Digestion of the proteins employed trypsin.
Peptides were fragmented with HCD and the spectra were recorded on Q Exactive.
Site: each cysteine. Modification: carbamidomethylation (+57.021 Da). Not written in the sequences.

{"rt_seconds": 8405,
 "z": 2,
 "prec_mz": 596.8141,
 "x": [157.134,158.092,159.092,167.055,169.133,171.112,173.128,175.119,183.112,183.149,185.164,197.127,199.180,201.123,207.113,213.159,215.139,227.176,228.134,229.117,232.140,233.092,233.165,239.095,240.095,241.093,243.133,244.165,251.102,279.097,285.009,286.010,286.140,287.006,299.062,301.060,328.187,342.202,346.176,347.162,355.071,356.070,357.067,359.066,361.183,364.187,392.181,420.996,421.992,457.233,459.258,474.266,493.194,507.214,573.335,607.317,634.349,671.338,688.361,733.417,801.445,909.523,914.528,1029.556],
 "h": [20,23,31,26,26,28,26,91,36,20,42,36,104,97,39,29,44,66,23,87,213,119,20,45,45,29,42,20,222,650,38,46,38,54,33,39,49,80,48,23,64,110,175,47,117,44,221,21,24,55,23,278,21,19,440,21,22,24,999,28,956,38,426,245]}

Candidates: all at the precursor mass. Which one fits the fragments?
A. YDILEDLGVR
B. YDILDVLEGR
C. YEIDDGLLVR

It's B: YDILDVLEGR. Matches among the b and y ions: 7 for A, 11 for B and 2 for C.

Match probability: 99%
Peak assignments:
y1-NH3: 158.092
y1: 175.119
VL-CO internal: 185.164
IL-CO internal: 199.180
DI-CO internal: 201.123
VL internal: 213.159
LE-CO internal: 215.139
IL internal: 227.176
DI internal: 229.117
y2: 232.140
LE internal: 243.133
a2: 251.102
b2: 279.097
LDV internal: 328.187
DIL internal: 342.202
y3: 361.183
a3: 364.187
b3: 392.181
y4: 474.266
y5: 573.335
y6-NH3: 671.338
y6: 688.361
y7: 801.445
y8: 914.528
y9: 1029.556